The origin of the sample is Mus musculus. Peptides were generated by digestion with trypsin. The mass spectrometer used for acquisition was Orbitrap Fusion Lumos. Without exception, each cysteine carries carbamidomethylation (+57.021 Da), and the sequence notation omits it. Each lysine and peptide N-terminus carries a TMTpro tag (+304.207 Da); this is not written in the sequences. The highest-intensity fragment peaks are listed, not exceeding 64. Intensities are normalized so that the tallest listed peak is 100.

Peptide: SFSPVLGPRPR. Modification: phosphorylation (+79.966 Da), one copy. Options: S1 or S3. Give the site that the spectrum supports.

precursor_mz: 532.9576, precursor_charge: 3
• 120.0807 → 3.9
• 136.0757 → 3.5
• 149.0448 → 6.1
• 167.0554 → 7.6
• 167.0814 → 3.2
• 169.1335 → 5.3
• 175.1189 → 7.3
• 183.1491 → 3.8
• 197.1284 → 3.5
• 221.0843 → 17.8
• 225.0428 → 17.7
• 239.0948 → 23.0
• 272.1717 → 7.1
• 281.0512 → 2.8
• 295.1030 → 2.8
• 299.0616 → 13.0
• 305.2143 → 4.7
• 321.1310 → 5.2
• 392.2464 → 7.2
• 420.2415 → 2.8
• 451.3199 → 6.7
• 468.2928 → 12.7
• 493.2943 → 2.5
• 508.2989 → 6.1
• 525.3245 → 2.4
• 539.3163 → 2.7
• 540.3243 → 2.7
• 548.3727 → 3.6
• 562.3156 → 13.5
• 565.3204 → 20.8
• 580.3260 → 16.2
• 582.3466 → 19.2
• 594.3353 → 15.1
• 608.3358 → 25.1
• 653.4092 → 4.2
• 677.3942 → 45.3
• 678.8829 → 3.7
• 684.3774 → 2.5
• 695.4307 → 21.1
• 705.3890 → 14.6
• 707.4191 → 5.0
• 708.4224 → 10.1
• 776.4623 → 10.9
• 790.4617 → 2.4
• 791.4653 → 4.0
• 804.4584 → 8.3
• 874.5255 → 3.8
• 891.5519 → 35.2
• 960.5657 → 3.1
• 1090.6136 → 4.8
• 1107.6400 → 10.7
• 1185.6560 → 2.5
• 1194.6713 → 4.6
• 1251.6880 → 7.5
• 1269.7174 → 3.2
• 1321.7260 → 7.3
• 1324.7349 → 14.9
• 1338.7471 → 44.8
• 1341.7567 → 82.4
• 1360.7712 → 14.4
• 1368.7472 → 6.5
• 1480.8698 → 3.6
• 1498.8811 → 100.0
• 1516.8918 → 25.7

Looking at b1 at 392.2464 and b2 at 539.3163, the match is with S3, not with S1. The residue carrying it is S3: SFS(ph)PVLGPRPR.

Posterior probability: 99%
Annotation: {"y1": 175.1189, "y2": 272.1717, "y4": 525.3245, "y5": 582.3466, "y6": 695.4307, "y8": 891.5519, "b1": 392.2464, "b2": 539.3163, "y4-NH3": 508.2989, "y5-NH3": 565.3204, "y8-NH3": 874.5255, "y9-H3PO4": 960.5657, "y10-H3PO4": 1107.6400, "b3-H3PO4": 608.3358, "b4-H3PO4": 705.3890, "b5-H3PO4": 804.4584, "imm(F)": 120.0807, "cleaved tag": 305.2143}